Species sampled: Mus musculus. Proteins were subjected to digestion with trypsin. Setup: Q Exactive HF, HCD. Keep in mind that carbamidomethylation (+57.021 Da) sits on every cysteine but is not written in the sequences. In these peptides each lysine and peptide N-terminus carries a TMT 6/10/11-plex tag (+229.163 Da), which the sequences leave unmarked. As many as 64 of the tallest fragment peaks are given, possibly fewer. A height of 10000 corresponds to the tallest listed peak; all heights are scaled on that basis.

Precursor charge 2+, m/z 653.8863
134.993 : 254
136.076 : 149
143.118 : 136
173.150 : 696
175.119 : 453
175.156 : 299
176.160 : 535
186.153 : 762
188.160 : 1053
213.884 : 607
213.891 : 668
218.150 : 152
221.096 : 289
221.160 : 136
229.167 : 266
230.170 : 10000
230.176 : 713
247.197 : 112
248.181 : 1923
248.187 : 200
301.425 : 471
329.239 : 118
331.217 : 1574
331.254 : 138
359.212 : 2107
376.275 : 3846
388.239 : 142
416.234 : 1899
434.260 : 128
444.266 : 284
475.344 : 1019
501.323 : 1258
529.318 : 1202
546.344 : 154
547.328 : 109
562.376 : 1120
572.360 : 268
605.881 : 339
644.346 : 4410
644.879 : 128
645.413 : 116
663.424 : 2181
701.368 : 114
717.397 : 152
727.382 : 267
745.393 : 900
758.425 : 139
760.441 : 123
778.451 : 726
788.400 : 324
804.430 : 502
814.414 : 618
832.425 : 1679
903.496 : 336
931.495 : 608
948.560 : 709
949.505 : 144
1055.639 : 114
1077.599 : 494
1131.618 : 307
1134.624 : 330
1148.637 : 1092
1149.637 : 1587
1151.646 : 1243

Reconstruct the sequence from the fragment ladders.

The precursor sits at m/z 653.8863 with charge 2+, so the neutral mass is 1305.758 Da.

y ladder, starting at 19.018 for water plus a proton, read from the C-terminus:
y1 376.275: +357.257 = K(+229.16)
y2 475.344: +99.069 = V
y3 562.376: +87.032 = S
y4 663.424: +101.048 = T
y5 778.451: +115.027 = D
y7 948.560: +170.109 = a gap (could be A + V, or G + L/I, in either order)
From the last y ion up to MH+: 358.21 = E with the terminal +229.16

b series, reading in from the N-terminus, initial value a proton (1.007):
b1 359.212: +358.205 = E with the terminal +229.16
b2 416.234: +57.022 = G
b3 529.318: +113.084 = L/I
b4 644.346: +115.028 = D
b5 745.393: +101.047 = T
b6 832.425: +87.032 = S
b7 931.495: +99.070 = V
What remains between the final b ion and the whole peptide (MH+, less water)? 357.26 = K(+229.16)

The peptide matched here is EGLDTSVK; its mass is calculated as 1305.755 Da. Note that the steps do not separate L from I.

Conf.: 99%
Assignments: 376.28 is y(1), 475.34 is y(2), 562.38 is y(3), 663.42 is y(4), 778.45 is y(5), 948.56 is y(7), 359.21 is b(1), 416.23 is b(2), 529.32 is b(3), 644.35 is b(4), 745.39 is b(5), 832.43 is b(6), 931.50 is b(7), 645.41 is y(4)-H2O, 760.44 is y(5)-H2O, 727.38 is b(5)-H2O, 814.41 is b(6)-H2O, 331.22 is a(1), 388.24 is a(2), 501.32 is a(3), 717.40 is a(5), 804.43 is a(6), 903.50 is a(7), 644.88 is prec-H2O++, 230.17 is tag ion